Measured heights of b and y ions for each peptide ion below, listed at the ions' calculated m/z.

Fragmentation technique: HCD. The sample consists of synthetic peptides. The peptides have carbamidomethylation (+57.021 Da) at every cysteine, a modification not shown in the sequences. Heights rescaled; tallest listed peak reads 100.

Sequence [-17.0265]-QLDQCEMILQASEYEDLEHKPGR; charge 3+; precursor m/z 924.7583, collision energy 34
329.193 100 [y3]
468.209 38 [b4]
340.150 35 [b3]
594.347 34 [y5]
457.288 28 [y4]
836.474 23 [y7]
175.119 22 [y1]
628.240 22 [b5]
225.123 20 [b2]
1459.681 20 [y12]
1243.607 19 [y10]
1530.718 19 [y13]
951.501 16 [y8]
765.863 15 [y13 2+]
757.282 14 [b6]
886.434 14 [y15 2+]
723.390 13 [y6]
1080.543 13 [y9]
730.344 11 [y12 2+]
1372.649 10 [y11]
829.892 9 [y14 2+]
622.307 8 [y10 2+]
942.976 6 [y16 2+]
1658.777 5 [y14]
232.140 4 [y2]
686.828 4 [y11 2+]
1771.861 4 [y15]
418.741 3 [y7 2+]
1008.496 3 [y17 2+]

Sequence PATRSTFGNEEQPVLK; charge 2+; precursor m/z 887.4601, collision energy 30
1318.602 100 [b12]
659.805 80 [b12 2+]
456.318 78 [y4]
1190.544 50 [b11]
757.865 47 [b14 2+]
260.197 36 [y2]
708.331 31 [b13 2+]
1514.723 21 [b14]
595.775 18 [b11 2+]
814.407 18 [b15 2+]
1061.501 16 [b10]
147.113 12 [y1]
932.458 10 [b9]
584.377 9 [y5]
1627.807 9 [b15]
761.394 8 [b7]
713.419 7 [y6]
531.254 6 [b10 2+]
614.326 6 [b6]
1013.526 6 [y9]
426.246 5 [b4]
818.416 2 [b8]
1348.674 2 [y12]

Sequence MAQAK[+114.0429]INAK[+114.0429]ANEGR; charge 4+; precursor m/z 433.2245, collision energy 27
546.263 100 [y5]
475.226 47 [y4]
430.223 42 [y7 2+]
361.183 40 [y3]
232.140 38 [y2]
700.374 28 [y11 2+]
203.085 27 [b2]
487.244 25 [y8 2+]
331.143 20 [b3]
394.704 17 [y6 2+]
592.814 16 [b9 2+]
788.401 16 [y6]
644.318 15 [b5]
402.181 12 [b4]
543.786 12 [y9 2+]
859.438 10 [y7]
664.855 9 [y10 2+]
175.119 8 [y1]
467.252 8 [y11 3+]
322.663 7 [b5 2+]
1086.565 7 [y9]
533.617 5 [y13 3+]
973.481 5 [y8]
500.253 4 [b12 3+]

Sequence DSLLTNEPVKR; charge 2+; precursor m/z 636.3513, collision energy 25
843.468 100 [y7]
316.150 44 [b3]
478.780 43 [y8 2+]
742.421 40 [y6]
956.552 37 [y8]
578.838 34 [y10 2+]
535.322 31 [y9 2+]
499.335 29 [y4]
628.378 20 [y5]
429.234 19 [b4]
422.238 17 [y7 2+]
175.119 13 [y1]
203.066 10 [b2]
530.282 10 [b5]
773.368 9 [b7]
303.214 3 [y2]
1069.636 3 [y9]

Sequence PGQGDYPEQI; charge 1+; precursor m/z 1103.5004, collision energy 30
486.256 100 [y4]
618.252 70 [b6]
455.188 64 [b5]
649.319 63 [y5]
283.140 29 [b3]
844.347 29 [b8]
972.406 25 [b9]
340.162 24 [b4]
260.160 23 [y2]

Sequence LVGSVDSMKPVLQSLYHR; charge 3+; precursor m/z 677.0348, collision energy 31
908.972 100 [y16 2+]
1112.621 75 [y9]
1113.597 30 [b11]
213.160 25 [b2]
787.411 23 [y13 2+]
675.357 16 [y5]
958.507 14 [y17 2+]
620.862 12 [y10 2+]
729.898 12 [y12 2+]
803.416 12 [y6]
880.462 11 [y15 2+]
175.119 10 [y1]
836.946 10 [y14 2+]
916.500 9 [y7]
475.241 8 [y3]
1240.716 8 [y10]
270.181 7 [b3]
556.814 6 [y9 2+]
357.213 4 [b4]
588.325 4 [y4]
312.178 3 [y2]
686.382 3 [y11 2+]
1015.568 3 [y8]
338.182 2 [y5 2+]
721.390 2 [b14 2+]
1014.529 2 [b10]
1371.757 2 [y11]
458.754 1 [y7 2+]
1573.816 1 [y13]

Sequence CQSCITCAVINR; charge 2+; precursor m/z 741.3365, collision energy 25
1193.577 100 [y10]
833.430 76 [y7]
289.096 51 [b2]
402.246 37 [y3]
1106.545 31 [y9]
946.514 28 [y8]
289.162 20 [y2]
376.129 20 [b3]
572.352 15 [y5]
536.159 14 [b4]
501.314 12 [y4]
649.243 9 [b5]
175.119 8 [y1]
1080.427 8 [b9]
661.321 5 [y11 2+]
750.291 2 [b6]
981.359 2 [b8]

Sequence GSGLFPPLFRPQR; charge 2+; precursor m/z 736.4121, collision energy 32
505.798 100 [y8 2+]
1010.589 59 [y8]
315.166 31 [b4]
579.333 28 [y9 2+]
175.119 24 [y1]
400.230 19 [y3]
913.537 15 [y7]
1297.705 12 [b12]
462.235 10 [b5]
202.082 8 [b3]
1157.658 8 [y9]
1072.594 7 [b10]
664.385 6 [y11 2+]
1270.742 5 [y10]
457.272 4 [y7 2+]
635.875 4 [y10 2+]
556.331 3 [y4]
559.287 3 [b6]
707.901 3 [y12 2+]
769.424 3 [b8]
703.400 2 [y5]
816.484 2 [y6]

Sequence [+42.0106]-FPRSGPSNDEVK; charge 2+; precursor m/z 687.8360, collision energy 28
1129.491 100 [b10]
246.181 71 [y2]
147.113 70 [y1]
593.297 59 [y11 2+]
1000.448 53 [b9]
1228.559 36 [b11]
375.224 21 [y3]
587.294 11 [b5]
885.421 11 [b8]
443.240 10 [b3]
932.432 9 [y9]
771.378 8 [b7]
788.378 6 [y7]
490.251 5 [y4]
530.272 5 [b4]
1185.586 5 [y11]
845.400 4 [y8]
500.728 3 [b9 2+]
604.294 3 [y5]
565.249 2 [b10 2+]
684.346 1 [b6]
1088.533 1 [y10]